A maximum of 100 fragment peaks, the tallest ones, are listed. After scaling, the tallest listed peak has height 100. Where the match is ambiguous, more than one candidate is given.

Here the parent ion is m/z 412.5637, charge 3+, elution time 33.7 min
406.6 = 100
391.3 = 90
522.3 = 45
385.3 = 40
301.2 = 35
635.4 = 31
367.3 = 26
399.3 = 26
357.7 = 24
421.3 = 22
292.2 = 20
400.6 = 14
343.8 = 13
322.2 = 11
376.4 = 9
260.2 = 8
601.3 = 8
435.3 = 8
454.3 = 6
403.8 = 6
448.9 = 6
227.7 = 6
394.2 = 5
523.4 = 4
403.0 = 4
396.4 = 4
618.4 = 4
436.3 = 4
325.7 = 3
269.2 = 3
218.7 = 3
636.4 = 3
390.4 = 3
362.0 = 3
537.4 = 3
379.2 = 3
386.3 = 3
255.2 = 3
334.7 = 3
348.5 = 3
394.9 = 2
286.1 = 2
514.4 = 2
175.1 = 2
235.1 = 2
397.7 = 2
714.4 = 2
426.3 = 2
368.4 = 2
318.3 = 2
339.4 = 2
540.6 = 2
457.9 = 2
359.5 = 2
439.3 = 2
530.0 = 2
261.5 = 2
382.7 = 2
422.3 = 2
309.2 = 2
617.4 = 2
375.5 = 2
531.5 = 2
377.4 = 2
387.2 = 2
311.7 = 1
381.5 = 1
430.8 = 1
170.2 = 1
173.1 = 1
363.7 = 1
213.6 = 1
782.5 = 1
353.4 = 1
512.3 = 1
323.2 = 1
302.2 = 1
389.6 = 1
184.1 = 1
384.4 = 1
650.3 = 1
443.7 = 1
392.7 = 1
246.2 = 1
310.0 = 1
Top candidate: [+229.1629]-HSM[+15.9949]LTVFR, very strong
Calculated monoisotopic mass: 1234.6695 Da; Intensity explained: 57%; Bonds covered: 7 of 7; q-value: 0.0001; Taxon: Homo sapiens; Observed mass: 1234.669 Da
Fragment matches: 175.1 = y1; 227.7 = b2++; 292.2 = b3-H2O++; 301.2 = b3++; 322.2 = y2; 357.7 = b4++; 367.3 = b1; 368.4 = b1 isotope; 399.3 = b5-H2O++; 406.6 = p-H2O+++; 421.3 = y3; 422.3 = y3 isotope; 435.3 = y7++; 454.3 = b2; 522.3 = y4; 523.4 = y4 isotope; 601.3 = b3; 618.4 = y5-NH3; 635.4 = y5; 636.4 = y5 isotope; 714.4 = b4

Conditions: Derived from Homo sapiens. The sample: run type: fraction series; strain: Jurkat; material: cells; health: T-cell acute lymphoblastic leukemia cell line; time: 4 hours; tmt channels: vehicle (DMSO) x3, ALV1 1 µM, ALV2 1 µM; fraction: 11. Digestion protease: trypsin. Peptides were fragmented with CID and the spectra were recorded on Orbitrap Fusion Lumos. Fragments were measured at unit resolution, so match them within 0.5 m/z.